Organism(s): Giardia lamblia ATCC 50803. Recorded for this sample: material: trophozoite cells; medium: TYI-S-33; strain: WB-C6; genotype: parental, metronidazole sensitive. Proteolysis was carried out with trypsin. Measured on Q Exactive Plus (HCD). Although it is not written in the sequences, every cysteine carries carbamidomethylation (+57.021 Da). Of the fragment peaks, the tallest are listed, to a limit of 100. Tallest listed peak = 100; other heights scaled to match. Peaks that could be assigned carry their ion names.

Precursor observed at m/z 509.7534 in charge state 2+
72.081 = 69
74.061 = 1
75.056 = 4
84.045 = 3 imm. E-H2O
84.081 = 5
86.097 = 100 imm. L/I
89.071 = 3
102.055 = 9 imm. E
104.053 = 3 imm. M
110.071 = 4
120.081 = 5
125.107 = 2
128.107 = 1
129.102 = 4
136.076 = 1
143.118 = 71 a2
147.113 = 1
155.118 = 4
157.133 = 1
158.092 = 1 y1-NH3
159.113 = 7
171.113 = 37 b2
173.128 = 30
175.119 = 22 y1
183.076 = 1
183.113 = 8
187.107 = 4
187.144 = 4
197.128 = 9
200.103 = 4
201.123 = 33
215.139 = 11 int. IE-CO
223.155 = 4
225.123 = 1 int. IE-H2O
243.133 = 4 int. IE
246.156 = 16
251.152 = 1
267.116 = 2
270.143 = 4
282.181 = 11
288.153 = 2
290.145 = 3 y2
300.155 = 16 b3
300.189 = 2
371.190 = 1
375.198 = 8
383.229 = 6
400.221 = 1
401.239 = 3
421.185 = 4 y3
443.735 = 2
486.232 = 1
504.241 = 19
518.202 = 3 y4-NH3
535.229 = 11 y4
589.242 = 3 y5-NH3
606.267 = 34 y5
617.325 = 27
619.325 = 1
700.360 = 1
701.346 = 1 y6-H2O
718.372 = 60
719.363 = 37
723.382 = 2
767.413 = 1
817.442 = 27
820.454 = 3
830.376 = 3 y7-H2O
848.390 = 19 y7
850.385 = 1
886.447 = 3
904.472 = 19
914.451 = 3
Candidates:
1. GIEIANMDR (99%)
Mods: none
Chemical formula: C41H71N13O15S
Precursor mass error: +0.9 ppm
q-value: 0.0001
Protein: Ankyrin repeat protein 1 (GL50803_0041212, A0A644EYT1)
Protein positions: 542-550
Precursor neutral mass: 1017.492 Da
Probable second peptide in the scan: LSVTLEEAR [z=2] - b2 = 201.123; y2 = 246.156; b3 = 300.189; y3 = 375.198; b4 = 401.239; y4 = 504.241; y5 = 617.325; y6 = 718.372; y7 = 817.442; y8 = 904.472